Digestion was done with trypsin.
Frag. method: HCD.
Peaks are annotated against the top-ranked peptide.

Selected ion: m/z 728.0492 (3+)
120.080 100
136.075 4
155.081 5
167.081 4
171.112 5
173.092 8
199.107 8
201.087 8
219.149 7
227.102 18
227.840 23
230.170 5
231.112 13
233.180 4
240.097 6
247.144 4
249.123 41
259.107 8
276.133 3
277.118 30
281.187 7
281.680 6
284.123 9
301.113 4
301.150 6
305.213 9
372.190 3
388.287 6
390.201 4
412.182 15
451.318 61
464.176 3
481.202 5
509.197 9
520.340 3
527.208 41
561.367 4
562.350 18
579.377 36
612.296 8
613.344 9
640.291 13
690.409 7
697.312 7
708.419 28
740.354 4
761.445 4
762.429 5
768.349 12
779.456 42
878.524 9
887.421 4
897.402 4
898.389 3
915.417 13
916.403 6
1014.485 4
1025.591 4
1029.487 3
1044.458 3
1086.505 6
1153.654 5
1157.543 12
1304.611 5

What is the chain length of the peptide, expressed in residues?
The peptide is 17 residues long.

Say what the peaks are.
y1 +K(tmtpro) (451.318), y2 +Q (579.377), y3 +E (708.419), y4 +A (779.456), y5 +V (878.524), y6 +F (1025.591), y8 +GA (1153.654), b2 +EF (277.118), b3 +L (390.201), b8 (916.403), b9 +I (1029.487), b10 +G (1086.505), b11 +A (1157.543), b12 +F (1304.611), y2-H2O (561.367), y2-NH3 (562.350), y2-NH3 2+ (281.680), y3-H2O (690.409), y4-H2O (761.445), y4-NH3 (762.429), b2-H2O (259.107), b3-H2O (372.190), b8-H2O (898.389), a2 (249.123), internal-IG (171.112), internal-AE-CO (173.092), internal-PE-CO (199.107), internal-AE (201.087), internal-FV-CO (219.149), internal-PE (227.102), internal-FV (247.144), internal-GAF (276.133), internal-PEG (284.123), internal-GQD (301.113), internal-PEGQ (412.182), internal-PEGQD (527.208), internal-PEGQDI (640.291), immonium F (120.080), tag ion (305.213)

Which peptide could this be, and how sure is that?
EFLPEGQDIGAFVAEQK(tmtpro) - high, 99%

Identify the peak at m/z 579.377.
At m/z 579.377 the ion is y2, which denotes the last 2 residues (QK), charge 1+.

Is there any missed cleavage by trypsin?
None were missed.

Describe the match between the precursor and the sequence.
Against the calculated m/z of 728.0499, the error is -0.9 ppm.